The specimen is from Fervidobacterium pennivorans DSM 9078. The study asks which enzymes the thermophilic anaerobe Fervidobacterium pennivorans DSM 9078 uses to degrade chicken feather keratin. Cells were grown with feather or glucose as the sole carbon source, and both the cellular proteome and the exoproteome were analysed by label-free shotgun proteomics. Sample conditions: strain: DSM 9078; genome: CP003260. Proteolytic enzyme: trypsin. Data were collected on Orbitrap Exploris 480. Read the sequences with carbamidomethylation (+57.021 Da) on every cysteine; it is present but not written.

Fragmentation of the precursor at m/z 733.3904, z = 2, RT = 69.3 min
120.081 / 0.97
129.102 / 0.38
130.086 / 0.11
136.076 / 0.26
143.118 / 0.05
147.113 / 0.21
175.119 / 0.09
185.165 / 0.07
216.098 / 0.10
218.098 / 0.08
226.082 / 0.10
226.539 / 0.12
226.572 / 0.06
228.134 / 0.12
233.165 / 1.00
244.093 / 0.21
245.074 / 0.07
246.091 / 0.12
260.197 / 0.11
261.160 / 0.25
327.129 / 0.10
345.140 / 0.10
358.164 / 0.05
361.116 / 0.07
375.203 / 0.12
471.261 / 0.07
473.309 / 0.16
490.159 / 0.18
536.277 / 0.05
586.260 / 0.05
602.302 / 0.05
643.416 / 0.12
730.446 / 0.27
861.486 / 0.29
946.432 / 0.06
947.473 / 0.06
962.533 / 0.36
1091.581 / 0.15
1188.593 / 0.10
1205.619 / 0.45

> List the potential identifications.
FINETMSGINVIK (prob. 0.99)

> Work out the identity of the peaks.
{"147.113": "y1 +K", "260.197": "y2 +I", "473.309": "y4 +NV", "643.416": "y6 +GI", "730.446": "y7 +S", "861.486": "y8 +M", "962.533": "y9 +T", "1091.581": "y10 +E", "1205.619": "y11 +N", "261.160": "b2 +FI", "375.203": "b3 +N", "129.102": "y1-H2O", "130.086": "y1-NH3", "233.165": "a2", "216.098": "int(NE-CO)", "226.082": "int(NE-H2O)", "228.134": "int(IN)", "244.093": "int(NE)", "327.129": "int(NET-H2O)", "345.140": "int(NET)", "120.081": "Imm-F"}

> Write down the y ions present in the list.
y1, y2, y4, y6, y7, y8, y9, y10 and y11.

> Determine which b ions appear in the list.
b2 and b3.

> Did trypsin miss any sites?
No missed sites.

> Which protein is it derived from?
ABC-type multidrug transport system, ATPase and permease component (Ferpe_1073, H9UCD6), residues 196 to 208.